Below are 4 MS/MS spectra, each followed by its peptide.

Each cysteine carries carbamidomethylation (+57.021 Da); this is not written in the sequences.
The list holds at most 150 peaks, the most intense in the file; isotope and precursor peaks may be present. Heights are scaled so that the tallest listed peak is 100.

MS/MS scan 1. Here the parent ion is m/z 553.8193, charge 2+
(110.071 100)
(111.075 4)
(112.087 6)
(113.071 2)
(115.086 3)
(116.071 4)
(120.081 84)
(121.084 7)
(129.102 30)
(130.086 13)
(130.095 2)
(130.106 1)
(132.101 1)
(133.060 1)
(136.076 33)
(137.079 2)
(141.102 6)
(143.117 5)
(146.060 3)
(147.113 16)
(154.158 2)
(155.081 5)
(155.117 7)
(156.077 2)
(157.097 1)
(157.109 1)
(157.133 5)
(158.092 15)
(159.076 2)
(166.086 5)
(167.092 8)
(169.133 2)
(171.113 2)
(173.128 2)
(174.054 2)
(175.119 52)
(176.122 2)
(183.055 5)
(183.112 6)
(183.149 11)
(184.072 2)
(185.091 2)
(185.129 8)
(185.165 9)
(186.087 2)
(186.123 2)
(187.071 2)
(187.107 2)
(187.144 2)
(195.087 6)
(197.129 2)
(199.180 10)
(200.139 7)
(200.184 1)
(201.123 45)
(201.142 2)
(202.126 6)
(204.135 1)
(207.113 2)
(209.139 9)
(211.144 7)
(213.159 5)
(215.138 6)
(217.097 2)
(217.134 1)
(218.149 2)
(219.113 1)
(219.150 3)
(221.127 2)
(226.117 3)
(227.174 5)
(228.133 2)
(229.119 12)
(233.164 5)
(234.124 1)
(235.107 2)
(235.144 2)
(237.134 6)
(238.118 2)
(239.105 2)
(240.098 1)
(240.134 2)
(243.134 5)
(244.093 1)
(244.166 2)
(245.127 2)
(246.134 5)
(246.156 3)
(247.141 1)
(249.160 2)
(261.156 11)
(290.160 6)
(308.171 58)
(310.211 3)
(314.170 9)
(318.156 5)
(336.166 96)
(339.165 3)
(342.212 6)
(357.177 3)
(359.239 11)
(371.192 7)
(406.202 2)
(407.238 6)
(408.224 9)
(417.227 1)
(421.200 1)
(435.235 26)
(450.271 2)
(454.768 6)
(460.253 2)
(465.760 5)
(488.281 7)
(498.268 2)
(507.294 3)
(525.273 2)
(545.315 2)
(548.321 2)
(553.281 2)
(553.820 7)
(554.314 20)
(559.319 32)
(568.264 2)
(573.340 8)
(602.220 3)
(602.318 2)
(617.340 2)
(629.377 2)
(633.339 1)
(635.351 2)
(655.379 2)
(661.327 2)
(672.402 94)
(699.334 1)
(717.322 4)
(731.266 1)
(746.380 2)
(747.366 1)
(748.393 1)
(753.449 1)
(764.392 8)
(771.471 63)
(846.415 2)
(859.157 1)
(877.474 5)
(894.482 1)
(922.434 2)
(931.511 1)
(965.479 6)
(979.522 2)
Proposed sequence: [+27.9949]-LGHVLAELAR - fairly confident, 85%
Elemental formula: C49H83N15O14; Protein match: SFRICE_009718 (SFRICE_009718, A0A2H1VLI5); Species: Spodoptera frugiperda
Peak identities: 110.071: Imm-H, 111.075: Imm-H isotope, 112.087: Imm-R-NH3, 157.109: y1-H2O, 157.133: int. LA-CO, 158.092: y1-NH3, 167.092: int. GH-CO, 171.113: a2, 175.119: y1, 176.122: y1 isotope, 185.129: int. LA, 185.165: int. VL-CO, 195.087: int. GH, 209.139: int. HV-CO, 213.159: int. VL, 215.138: int. EL-CO, 237.134: int. HV, 243.134: int. EL, 246.156: y2, 308.171: a3, 314.170: int. LAE, 318.156: b3-H2O, 336.166: b3, 342.212: y3-NH3, 359.239: y3, 407.238: a4, 417.227: b4-H2O, 435.235: b4, 454.768: y8++, 488.281: y4, 548.321: b5, 553.820: parent++, 559.319: y5, 655.379: y6-NH3, 672.402: y6, 748.393: b7, 771.471: y7

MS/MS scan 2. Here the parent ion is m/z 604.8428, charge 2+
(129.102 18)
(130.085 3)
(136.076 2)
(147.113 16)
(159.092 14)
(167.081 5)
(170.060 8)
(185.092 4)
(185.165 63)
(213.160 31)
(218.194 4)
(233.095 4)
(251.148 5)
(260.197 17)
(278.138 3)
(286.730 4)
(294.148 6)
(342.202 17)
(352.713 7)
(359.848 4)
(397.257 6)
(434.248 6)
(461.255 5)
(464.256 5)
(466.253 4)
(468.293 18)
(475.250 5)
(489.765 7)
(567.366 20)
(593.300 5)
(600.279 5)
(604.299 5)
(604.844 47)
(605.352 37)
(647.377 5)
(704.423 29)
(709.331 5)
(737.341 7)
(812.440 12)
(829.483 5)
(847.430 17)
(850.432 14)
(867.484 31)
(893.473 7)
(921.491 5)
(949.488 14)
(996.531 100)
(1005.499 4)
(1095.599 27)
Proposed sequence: LVEYHVAHLK - confident, 99%
Elemental formula: C57H89N15O14
Peak identities: 129.102: y1-H2O, 130.085: y1-NH3, 136.076: Imm-Y, 147.113: y1, 185.165: a2, 213.160: b2, 251.148: int. HL, 260.197: y2, 342.202: b3, 352.713: y6++, 397.257: y3, 434.248: y7++, 468.293: y4, 475.250: b8++, 489.765: y8-H2O++, 567.366: y5, 604.844: parent++, 704.423: y6, 812.440: b7, 867.484: y7, 921.491: a8, 949.488: b8, 996.531: y8, 1095.599: y9

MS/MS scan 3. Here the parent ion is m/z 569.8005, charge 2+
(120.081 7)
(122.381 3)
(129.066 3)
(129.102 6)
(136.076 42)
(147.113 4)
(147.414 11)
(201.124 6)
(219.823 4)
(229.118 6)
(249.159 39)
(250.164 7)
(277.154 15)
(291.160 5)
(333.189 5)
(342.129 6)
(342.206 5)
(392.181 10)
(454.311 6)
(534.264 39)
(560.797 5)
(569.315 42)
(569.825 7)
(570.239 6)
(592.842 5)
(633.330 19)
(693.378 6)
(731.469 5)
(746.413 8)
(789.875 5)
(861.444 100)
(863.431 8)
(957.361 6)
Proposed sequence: YLDLVNSTGR via the M+1 peak - confident, 99%
Elemental formula: C49H80N14O17
Peak identities: 136.076: Imm-Y, 201.124: int. LD-CO, 229.118: int. LD, 249.159: a2, 250.164: a2 isotope, 277.154: b2, 333.189: y3, 392.181: b3, 534.264: y5, 633.330: y6, 746.413: y7, 861.444: y8

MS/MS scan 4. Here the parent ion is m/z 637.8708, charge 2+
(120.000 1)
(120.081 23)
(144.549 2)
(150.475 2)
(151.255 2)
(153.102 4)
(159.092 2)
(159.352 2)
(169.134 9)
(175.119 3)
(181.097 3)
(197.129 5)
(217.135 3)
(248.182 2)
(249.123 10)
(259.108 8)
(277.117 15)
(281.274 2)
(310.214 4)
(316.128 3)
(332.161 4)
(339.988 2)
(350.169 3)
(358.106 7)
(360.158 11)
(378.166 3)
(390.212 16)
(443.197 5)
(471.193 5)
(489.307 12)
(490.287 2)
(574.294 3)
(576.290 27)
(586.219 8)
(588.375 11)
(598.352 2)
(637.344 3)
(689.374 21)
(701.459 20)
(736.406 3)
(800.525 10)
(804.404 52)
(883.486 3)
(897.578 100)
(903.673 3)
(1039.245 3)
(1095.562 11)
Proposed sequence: [+27.9949]-TFTPVLVGTALK - fairly confident, 90%
Elemental formula: C60H99N13O17; Protein match: Elongation factor G, mitochondrial (LOC113501033, A0A7E5WAX9); Species: Trichoplusia ni
Peak identities: 120.081: Imm-F, 169.134: int. PV-CO, 197.129: int. PV, 249.123: a2, 259.108: b2-H2O, 277.117: b2, 310.214: int. PVL, 350.169: a3, 360.158: b3-H2O, 378.166: b3, 489.307: y5, 574.294: b5, 588.375: y6, 701.459: y7, 800.525: y8, 897.578: y9

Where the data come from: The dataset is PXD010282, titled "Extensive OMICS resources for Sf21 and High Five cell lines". The study's record names Spodoptera frugiperda and Trichoplusia ni. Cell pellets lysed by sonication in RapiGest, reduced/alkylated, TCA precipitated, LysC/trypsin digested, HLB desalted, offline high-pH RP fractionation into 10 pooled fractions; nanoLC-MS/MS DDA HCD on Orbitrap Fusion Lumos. Proteolysis: trypsin. These are deconvoluted peaks, so an ion of higher charge, the precursor included, can appear at its 1+ m/z.